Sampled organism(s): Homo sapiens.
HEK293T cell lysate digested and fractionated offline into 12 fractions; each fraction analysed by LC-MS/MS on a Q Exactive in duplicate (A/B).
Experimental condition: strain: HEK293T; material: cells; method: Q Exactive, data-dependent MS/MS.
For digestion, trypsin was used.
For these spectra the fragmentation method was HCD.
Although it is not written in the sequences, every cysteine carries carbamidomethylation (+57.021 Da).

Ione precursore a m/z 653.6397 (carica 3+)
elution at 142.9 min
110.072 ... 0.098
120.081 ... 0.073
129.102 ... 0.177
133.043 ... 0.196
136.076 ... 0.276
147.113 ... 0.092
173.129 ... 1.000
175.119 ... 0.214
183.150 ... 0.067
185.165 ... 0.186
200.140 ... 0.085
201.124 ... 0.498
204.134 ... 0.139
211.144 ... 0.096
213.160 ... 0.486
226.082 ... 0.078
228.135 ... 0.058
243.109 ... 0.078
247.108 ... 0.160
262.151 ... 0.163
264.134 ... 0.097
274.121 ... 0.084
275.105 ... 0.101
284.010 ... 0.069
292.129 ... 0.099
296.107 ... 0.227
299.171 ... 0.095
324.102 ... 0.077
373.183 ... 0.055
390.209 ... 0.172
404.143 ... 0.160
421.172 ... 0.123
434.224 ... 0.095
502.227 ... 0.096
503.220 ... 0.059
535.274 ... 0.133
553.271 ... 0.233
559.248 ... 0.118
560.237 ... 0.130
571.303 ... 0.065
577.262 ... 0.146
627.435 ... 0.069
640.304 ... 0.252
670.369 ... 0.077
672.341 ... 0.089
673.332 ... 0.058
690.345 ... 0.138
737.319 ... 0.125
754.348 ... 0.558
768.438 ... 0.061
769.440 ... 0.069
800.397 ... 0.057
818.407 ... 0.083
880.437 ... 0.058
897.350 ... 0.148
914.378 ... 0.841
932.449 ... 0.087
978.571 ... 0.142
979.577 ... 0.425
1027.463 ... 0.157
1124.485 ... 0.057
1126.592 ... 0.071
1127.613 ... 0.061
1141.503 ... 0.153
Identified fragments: 175.119 is y1; 262.151 is y2; 390.209 is y3; 553.271 is y4; 640.304 is y5; 754.348 is y6; 914.378 is y7; 1027.463 is y8; 1141.503 is y9; 292.129 is b2; 421.172 is b3; 577.262 is b5; 690.345 is b6; 818.407 is b7; 932.449 is b8; 373.183 is y3-NH3; 737.319 is y6-NH3; 897.350 is y7-NH3; 1124.485 is y9-NH3; 274.121 is b2-H2O; 275.105 is b2-NH3; 404.143 is b3-NH3; 502.227 is b4-H2O; 559.248 is b5-H2O; 560.237 is b5-NH3; 672.341 is b6-H2O; 800.397 is b7-H2O; 264.134 is a2; 200.140 is int. NL-CO; 228.135 is int. NL; 243.109 is int. QN; 299.171 is int. GLQ; 133.043 is C(cam) immonium; 136.076 is Y immonium
Peptide call: QYEVGLQNLCNSYQSR (99%)
Molecular formula: C82H127N25O29S
Taxon: Homo sapiens
Neutral mass: 1957.897 Da